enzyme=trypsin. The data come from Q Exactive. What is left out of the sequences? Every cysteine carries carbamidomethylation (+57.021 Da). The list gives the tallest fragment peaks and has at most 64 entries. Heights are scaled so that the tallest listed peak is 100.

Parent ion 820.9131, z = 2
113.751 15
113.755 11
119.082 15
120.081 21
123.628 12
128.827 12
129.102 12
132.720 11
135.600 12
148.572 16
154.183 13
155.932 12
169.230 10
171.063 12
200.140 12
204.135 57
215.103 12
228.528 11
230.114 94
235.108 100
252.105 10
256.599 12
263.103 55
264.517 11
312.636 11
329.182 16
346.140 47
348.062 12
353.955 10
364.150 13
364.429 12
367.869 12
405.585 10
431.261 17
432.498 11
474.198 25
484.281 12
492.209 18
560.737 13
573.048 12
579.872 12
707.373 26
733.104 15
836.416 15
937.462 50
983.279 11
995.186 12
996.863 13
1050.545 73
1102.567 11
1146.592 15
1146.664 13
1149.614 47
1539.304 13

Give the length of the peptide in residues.
Residues: 14.

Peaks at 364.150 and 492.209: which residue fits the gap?
The gap comes to 128.059. The residue that fits is glutamine (Q), residue mass 128.059.

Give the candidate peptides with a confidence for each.
- DFTQVLTEFENLGK 99%

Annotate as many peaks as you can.
204.135 [y2], 431.261 [y4], 707.373 [y6], 836.416 [y7], 937.462 [y8], 1050.545 [y9], 1149.614 [y10], 263.103 [b2], 364.150 [b3], 492.209 [b4], 129.102 [y1-H2O], 346.140 [b3-H2O], 474.198 [b4-H2O], 235.108 [a2], 230.114 [internal TQ], 329.182 [internal TQV], 120.081 [immonium F]

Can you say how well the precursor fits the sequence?
Calculated m/z: 820.9120; error: +1.4 ppm.

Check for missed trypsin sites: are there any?
Count: 0.